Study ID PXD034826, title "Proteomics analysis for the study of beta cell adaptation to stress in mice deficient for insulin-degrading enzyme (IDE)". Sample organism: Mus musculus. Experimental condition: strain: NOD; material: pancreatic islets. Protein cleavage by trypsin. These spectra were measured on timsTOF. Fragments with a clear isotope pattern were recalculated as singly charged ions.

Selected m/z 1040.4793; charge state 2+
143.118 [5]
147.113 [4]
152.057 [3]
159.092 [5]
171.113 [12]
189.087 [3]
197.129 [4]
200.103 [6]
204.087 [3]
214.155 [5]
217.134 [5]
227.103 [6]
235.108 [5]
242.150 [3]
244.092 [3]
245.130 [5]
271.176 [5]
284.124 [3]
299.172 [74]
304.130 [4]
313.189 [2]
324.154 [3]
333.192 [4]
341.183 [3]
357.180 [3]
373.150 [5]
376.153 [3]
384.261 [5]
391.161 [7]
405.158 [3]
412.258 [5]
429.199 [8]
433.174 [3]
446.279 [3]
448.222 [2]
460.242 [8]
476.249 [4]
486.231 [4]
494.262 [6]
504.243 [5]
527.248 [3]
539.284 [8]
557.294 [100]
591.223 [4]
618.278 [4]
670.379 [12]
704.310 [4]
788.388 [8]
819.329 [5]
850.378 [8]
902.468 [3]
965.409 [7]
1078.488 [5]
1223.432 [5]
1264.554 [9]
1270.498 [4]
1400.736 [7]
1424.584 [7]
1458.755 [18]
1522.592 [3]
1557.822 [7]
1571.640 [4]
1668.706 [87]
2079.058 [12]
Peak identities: 1668.706 -> y13, 299.172 -> b3, 171.113 -> b2, 1264.554 -> y10, 850.378 -> y6, 1424.584 -> y11, 965.409 -> y7, 200.103 -> int AQ, 217.134 -> int PF-CO, 214.155 -> int QI-CO, 271.176 -> a3, 384.261 -> a4, 412.258 -> b4, 159.092 -> immonium W, 1078.488 -> y8, 143.118 -> a2, 245.130 -> int PF, 704.310 -> int PFC[Carbamidomethyl]GEI, 591.223 -> int PFC[Carbamidomethyl]GE, 1571.640 -> y12, 147.113 -> y1, 446.279 -> y3, 405.158 -> int PFC[Carbamidomethyl], 242.150 -> int QI, 313.189 -> int AQI
Likeliest peptide: VAQIPFC[Carbamidomethyl]GEIDC[Carbamidomethyl]EDWIK
Match probability: 0.98
Elemental formula: C92H138N22O29S2 | Theoretical neutral mass: 2078.9441 Da | Precursor mass error: -0.0 ppm | Intensity explained: 48% | Bonds covered: 11 of 16 | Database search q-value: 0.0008 | From protein: Bifunctional glutamate/proline--tRNA ligase (Eprs1, Q8CGC7) | Organism: Mus musculus | Residues whose order the peaks leave open: V1-A2, G8-E9, C12-D14, W15-I16